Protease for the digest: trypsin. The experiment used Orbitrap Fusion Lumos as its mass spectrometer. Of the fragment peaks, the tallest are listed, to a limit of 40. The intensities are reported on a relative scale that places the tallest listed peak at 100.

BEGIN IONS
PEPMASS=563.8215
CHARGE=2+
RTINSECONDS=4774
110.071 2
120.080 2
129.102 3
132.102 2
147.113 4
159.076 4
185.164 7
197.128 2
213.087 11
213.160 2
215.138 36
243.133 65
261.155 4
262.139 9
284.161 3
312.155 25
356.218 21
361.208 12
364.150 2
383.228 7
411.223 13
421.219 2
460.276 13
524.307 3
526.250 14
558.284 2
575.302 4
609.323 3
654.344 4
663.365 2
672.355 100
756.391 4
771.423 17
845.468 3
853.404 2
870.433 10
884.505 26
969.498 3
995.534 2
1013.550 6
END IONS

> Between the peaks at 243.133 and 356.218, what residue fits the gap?
The gap is 113.085, which matches leucine or isoleucine (L/I), residue mass 113.084.

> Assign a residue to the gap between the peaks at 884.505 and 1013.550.
The two peaks differ by 129.045; this matches glutamate (E), residue mass 129.043.

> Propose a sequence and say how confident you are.
LELVPDVVDK, very strong, 99%

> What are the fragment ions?
y1-H2O = 129.102; y1 = 147.113; int LV-CO = 185.164; int VP = 197.128; int PD = 213.087; int LV = 213.160; a2 = 215.138; b2 = 243.133; y2 = 262.139; int VPD = 312.155; b3 = 356.218; y3 = 361.208; int VPDV = 411.223; y4 = 460.276; int PDVVD = 526.250; y5 = 575.302; y6-H2O = 654.344; y6 = 672.355; y7 = 771.423; y8 = 884.505; y9-H2O = 995.534; y9 = 1013.550
Probably mixed in: SAVNFTDFVK (2+), giving b2 = 159.076; y5 = 609.323; y6 = 756.391; y7 = 870.433; y8 = 969.498